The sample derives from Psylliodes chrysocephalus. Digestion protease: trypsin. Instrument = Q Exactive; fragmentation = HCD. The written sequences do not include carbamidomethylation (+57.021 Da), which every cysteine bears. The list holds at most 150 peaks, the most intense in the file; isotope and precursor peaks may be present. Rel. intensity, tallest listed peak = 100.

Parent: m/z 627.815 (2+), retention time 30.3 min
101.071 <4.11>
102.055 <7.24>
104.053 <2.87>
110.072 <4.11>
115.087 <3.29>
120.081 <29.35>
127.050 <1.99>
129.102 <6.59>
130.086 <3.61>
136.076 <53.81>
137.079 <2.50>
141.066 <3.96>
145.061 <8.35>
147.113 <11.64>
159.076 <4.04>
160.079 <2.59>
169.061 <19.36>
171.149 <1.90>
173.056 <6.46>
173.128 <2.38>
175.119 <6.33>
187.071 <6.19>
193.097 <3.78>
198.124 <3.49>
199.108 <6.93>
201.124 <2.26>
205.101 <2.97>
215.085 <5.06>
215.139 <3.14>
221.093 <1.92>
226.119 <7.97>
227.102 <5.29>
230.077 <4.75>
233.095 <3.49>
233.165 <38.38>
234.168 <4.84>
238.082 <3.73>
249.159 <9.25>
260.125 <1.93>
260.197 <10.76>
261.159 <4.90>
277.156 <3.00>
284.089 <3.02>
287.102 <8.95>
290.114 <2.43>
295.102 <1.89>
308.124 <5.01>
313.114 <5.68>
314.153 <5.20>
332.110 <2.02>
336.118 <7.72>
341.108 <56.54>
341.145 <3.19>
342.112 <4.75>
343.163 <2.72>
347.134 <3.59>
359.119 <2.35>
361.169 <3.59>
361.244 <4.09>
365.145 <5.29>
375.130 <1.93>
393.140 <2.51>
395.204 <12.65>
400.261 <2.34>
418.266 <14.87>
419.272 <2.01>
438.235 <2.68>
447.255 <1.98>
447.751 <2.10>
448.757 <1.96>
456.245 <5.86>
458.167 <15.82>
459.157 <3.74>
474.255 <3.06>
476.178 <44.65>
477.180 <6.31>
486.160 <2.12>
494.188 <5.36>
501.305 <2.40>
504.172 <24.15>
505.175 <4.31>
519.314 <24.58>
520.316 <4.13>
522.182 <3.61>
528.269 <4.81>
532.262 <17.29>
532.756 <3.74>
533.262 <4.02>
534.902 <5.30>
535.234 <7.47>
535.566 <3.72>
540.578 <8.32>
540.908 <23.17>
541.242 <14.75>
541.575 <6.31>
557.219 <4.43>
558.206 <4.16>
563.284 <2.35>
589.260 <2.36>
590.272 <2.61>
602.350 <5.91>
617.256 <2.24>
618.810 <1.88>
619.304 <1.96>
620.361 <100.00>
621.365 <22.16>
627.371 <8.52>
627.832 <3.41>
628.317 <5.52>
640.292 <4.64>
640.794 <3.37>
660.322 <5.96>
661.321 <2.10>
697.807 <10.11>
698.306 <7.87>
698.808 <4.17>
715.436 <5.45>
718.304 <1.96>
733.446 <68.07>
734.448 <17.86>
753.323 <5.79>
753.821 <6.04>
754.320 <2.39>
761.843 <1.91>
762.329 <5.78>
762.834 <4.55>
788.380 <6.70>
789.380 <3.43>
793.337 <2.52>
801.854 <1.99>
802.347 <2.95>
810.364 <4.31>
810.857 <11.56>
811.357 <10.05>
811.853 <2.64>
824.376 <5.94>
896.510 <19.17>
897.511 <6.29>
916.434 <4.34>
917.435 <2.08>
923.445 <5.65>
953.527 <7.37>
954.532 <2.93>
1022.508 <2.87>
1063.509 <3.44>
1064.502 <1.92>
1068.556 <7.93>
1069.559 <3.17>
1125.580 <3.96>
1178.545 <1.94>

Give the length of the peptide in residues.
12 residues.

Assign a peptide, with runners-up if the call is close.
{"EGN(deam)GYITTGTLK": "99%"}

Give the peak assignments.
a1 at 102.06 | y1-H2O at 129.10 | y1-NH3 at 130.09 | immonium Y at 136.08 | immonium Y isotope at 137.08 | int GN(deam)-CO at 145.06 | y1 at 147.11 | a2 at 159.08 | b2-H2O at 169.06 | int GN(deam) at 173.06 | b2 at 187.07 | int GY-CO at 193.10 | int IT at 215.14 | int GY at 221.09 | int GN(deam)G at 230.08 | int YI-CO at 249.16 | int TTG at 260.13 | y2 at 260.20 | int YI at 277.16 | b3-H2O at 284.09 | int N(deam)GY at 336.12 | b4-H2O at 341.11 | b4-H2O isotope at 342.11 | b4 at 359.12 | int TTGT at 361.17 | y3 at 361.24 | int GN(deam)GY at 393.14 | y4 at 418.27 | y4 isotope at 419.27 | a5 at 494.19 | y5-H2O at 501.31 | b5-H2O at 504.17 | b5-H2O isotope at 505.18 | y5 at 519.31 | y5 isotope at 520.32 | b5 at 522.18 | y6-H2O at 602.35 | b6-H2O at 617.26 | precursor-H2O^2+ at 618.81 | precursor-NH3^2+ at 619.30 | y6 at 620.36 | y6 isotope at 621.37 | y7-H2O at 715.44 | b7-H2O at 718.30 | y7 at 733.45 | y7 isotope at 734.45 | y8 at 896.51 | y8 isotope at 897.51 | y9 at 953.53 | y9 isotope at 954.53 | y10 at 1068.56 | y10 isotope at 1069.56 | y11 at 1125.58

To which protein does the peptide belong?
EF-hand domain-containing protein (PSYICH_LOCUS7317, A0A9P0CXV4), residues 98 to 109.

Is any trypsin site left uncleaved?
None were missed.